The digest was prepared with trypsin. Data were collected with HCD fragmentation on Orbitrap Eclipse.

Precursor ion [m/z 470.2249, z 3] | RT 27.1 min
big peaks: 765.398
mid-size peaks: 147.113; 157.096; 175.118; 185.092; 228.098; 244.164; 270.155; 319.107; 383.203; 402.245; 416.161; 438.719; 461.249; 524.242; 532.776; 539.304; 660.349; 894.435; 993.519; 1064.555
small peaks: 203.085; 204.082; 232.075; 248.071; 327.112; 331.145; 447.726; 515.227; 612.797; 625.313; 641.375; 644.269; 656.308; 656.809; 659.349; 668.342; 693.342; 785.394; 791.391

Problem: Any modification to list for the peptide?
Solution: Yes, the peptide has carbamidomethylation on C3.

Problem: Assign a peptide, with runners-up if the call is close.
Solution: PSC[+57.0215]AVEPEHVQR, probability 0.99

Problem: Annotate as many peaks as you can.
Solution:
* 157.096 = a2
* 175.118 = y1
* 185.092 = b2
* 204.082 = int C[+57.0215]A-CO
* 232.075 = int C[+57.0215]A
* 248.071 = int SC[+57.0215]
* 270.155 = y4 2+
* 319.107 = int SC[+57.0215]A
* 327.112 = b3-H2O
* 331.145 = int C[+57.0215]AV
* 383.203 = y6 2+
* 402.245 = y3
* 416.161 = b4
* 438.719 = y7-H2O 2+
* 447.726 = y7 2+
* 515.227 = b5
* 532.776 = y9 2+
* 539.304 = y4
* 612.797 = y10 2+
* 644.269 = b6
* 656.308 = y11 2+
* 656.809 = y11 2+ 13C
* 668.342 = y5
* 765.398 = y6
* 894.435 = y7
* 1064.555 = y9

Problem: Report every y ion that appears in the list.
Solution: y1, y3, y4, y5, y6, y7, y9, y10 and y11.